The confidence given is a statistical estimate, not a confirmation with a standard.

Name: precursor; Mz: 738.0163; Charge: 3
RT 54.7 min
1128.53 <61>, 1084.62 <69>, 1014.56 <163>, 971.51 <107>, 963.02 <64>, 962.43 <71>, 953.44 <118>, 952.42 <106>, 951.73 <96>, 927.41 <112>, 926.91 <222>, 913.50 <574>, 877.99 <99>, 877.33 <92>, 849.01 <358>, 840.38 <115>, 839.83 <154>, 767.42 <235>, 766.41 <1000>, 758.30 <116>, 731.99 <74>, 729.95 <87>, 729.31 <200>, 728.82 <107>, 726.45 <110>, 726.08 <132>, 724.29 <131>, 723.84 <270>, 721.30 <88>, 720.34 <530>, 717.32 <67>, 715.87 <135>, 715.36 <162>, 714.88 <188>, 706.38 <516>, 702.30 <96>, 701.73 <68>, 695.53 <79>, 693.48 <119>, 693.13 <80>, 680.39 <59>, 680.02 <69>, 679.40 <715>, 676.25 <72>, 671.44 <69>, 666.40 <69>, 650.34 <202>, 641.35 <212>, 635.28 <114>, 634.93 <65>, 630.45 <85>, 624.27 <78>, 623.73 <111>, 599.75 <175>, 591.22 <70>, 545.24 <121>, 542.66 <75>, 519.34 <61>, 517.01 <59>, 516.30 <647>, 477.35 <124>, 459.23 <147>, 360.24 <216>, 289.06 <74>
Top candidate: LTGKHETADMNTFSYGVANR
Confidence in the match: 0.99
Other contenders: nothing close
PTMs: none; Formula: C94H146N28O32S; Precursor error: -4.9 ppm; Matched intensity: 49%; Bonds covered: 11 of 19; Residues whose order the peaks leave open: L1-E6, T7-D9, N19-R20
Matched peaks: 289.06 (y2+) | 360.24 (y3+) | 459.23 (y4+) | 477.35 (b9++) | 516.30 (y5+) | 519.34 (b5-H2O+) | 542.66 (b10++) | 599.75 (b11++) | 630.45 (y11++) | 650.34 (b12++) | 666.40 (b6+) | 679.40 (y6+) | 731.99 (prec-H2O+++) | 766.41 (y7+) | 849.01 (b15++) | 877.33 (b16++) | 913.50 (y8+) | 926.91 (b17++) | 953.44 (b9+ or b18-H2O++) | 1014.56 (y9+) | 1084.62 (b10+) | 1128.53 (y10+)

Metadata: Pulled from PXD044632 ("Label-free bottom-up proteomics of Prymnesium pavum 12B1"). Taxon: Prymnesium parvum. Recorded for this sample: strain: 12B1; material: lyophilized cell pellet; extract: tryptic peptides (urea/SDS lysate). Digestion enzyme: trypsin. Fragmentation by CID; spectra measured on Orbitrap Fusion. The fragment scans are low resolution (about ±0.5 m/z).